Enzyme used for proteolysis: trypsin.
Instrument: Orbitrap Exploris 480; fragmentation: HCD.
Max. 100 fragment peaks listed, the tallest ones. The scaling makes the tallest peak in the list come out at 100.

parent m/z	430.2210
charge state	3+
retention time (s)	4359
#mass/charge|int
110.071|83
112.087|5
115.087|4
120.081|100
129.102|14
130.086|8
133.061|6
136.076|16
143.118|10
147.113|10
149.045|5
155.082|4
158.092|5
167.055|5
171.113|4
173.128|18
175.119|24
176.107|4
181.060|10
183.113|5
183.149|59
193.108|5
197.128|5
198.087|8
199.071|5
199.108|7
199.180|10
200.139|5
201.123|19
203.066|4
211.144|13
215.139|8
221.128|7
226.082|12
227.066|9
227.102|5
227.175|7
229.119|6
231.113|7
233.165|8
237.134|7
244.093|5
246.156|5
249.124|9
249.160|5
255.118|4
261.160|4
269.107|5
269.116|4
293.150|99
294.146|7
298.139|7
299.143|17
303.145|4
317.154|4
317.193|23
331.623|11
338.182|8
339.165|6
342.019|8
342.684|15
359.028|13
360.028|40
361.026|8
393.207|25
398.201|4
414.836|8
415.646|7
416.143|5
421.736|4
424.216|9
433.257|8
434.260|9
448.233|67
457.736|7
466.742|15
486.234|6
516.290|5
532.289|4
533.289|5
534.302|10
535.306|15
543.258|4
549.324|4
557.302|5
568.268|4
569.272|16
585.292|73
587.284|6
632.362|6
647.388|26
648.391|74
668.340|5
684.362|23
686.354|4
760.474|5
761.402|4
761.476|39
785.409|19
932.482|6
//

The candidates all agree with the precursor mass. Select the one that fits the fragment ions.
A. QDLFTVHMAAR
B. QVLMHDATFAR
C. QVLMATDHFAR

Answer: A
A count of matched b and y ions gives 13 for A, 3 for B and 2 for C.

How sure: 99%
Fragment assignments: 175.119 is y1; 246.156 is y2; 317.193 is y3; 448.233 is y4; 585.292 is y5; 293.150 is y5++; 684.362 is y6; 342.684 is y6++; 785.409 is y7; 393.207 is y7++; 932.482 is y8; 466.742 is y8++; 244.093 is b2; 158.092 is y1-NH3; 568.268 is y5-NH3; 457.736 is y8-H2O++; 226.082 is b2-H2O; 227.066 is b2-NH3; 339.165 is b3-H2O; 486.234 is b4-H2O; 587.284 is b5-H2O; 686.354 is b6-H2O; 424.216 is parent-H2O+++; 173.128 is internal TV-CO; 183.113 is internal TV-H2O; 201.123 is internal TV; 221.128 is internal FT-CO; 229.119 is internal DL; 231.113 is internal FT-H2O; 233.165 is internal LF-CO; 237.134 is internal VH; 249.124 is internal FT; 261.160 is internal LF; 269.107 is internal HM; 338.182 is internal TVH; 110.071 is immonium H; 112.087 is immonium R-NH3; 120.081 is immonium F